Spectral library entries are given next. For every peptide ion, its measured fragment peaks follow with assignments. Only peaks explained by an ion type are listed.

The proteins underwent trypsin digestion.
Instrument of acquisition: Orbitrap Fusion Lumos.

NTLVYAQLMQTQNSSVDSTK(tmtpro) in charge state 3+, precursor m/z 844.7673
200.103 5 int AQ
202.082 6 int NS
216.097 34 b2
230.113 6 int QT
260.106 6 int MQ
301.186 19 a3
305.215 9 whole tag
311.170 21 b3-H2O
313.186 6 int AQL
329.182 44 b3
344.156 5 int TQN
363.165 18 int YAQ
373.189 5 int QLM
400.253 6 a4
410.239 5 b4-H2O
428.249 30 b4
451.319 72 y1
476.249 8 int YAQL
552.366 42 y2
591.312 6 b5
639.399 66 y3
644.342 6 b6-H2O
645.325 7 b6-NH3
662.351 5 b6
736.416 12 y4-H2O
754.425 100 y4
773.385 6 b7-NH3
790.414 5 b7
853.494 27 y5
903.490 9 b8
940.527 26 y6
1027.565 12 y7
1124.575 6 y8-NH3
1141.602 14 y8
1269.650 7 y9
1370.712 7 y10
Estimated probability: 99%

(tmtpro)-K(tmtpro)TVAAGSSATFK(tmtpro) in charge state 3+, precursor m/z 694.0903
305.215 28 whole tag
369.261 15 b1++
419.785 51 b2++
451.320 95 y1
469.320 94 b3++
504.838 100 b4++
540.356 67 b5++
568.868 51 b6++
598.388 93 y2
612.382 56 b7++
646.894 27 b8-H2O++
655.901 50 b8++
682.412 16 y3-NH3
688.086 39 precursor-H2O+++
691.418 45 b9++
699.436 72 y3
732.937 34 b10-H2O++
737.514 11 b1
741.943 30 b10++
770.472 41 y4
857.503 32 y5
1001.559 56 y7
1008.673 15 b4
1054.578 8 y8-H2O
1072.598 41 y8
1079.707 10 b5
1143.628 43 y9
1343.750 12 y11
Estimated probability: 99%